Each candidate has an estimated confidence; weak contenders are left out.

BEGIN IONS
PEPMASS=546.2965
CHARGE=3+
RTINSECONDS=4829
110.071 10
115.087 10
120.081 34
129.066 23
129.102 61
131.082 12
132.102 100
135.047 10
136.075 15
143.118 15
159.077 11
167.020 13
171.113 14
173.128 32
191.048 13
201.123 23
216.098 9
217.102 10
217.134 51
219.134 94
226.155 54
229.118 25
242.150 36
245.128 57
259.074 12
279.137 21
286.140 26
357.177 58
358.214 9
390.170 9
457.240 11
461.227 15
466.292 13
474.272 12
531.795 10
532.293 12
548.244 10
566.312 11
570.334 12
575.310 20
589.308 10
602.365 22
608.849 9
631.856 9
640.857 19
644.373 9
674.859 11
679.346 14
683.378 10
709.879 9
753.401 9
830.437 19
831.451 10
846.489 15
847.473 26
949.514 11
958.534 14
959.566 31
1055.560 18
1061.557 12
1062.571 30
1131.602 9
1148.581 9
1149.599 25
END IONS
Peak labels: 132.102: y1 +L; 219.134: y2 +S; 679.346: y6; 1055.560: y9 +TFK; 640.857: y11++ +PK; 129.066: b2 +AG; 242.150: b3 +L; 357.177: b4 +D; 683.378: b7 +PKT; 830.437: b8 +F; 958.534: b9 +K; 709.879: b13++; 753.401: b14++ +S; 201.123: y2-H2O; 631.856: y11-H2O++; 286.140: internal GLD; 358.214: internal PFI; 474.272: internal PKTF; 602.365: internal PKTFK; 120.081: Imm-F
ID: AGLDPKTFKPFICSL, 0.99
PTMs: none
Elemental formula: C77H121N17O20S
Monoisotopic mass: 1635.8695 Da
Intensity explained: 41%
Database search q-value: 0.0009
Species: Homo sapiens
Stretches of unproven order: A1-G2, P5-K6, P10-C13

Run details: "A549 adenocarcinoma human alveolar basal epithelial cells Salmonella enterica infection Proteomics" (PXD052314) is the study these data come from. The study's record names Escherichia coli and Homo sapiens. A549 cells infected with Salmonella enterica; MAPP proteasome-peptide isolation, proteasome pull-down and whole-cell extract; trypsin digestion for shotgun; label-free LC-MS/MS on Orbitrap Exploris 480. The sample: strain: A549; material: cells. These peptides were analyzed without prior protease digestion. Acquired on Orbitrap Exploris 480 with HCD.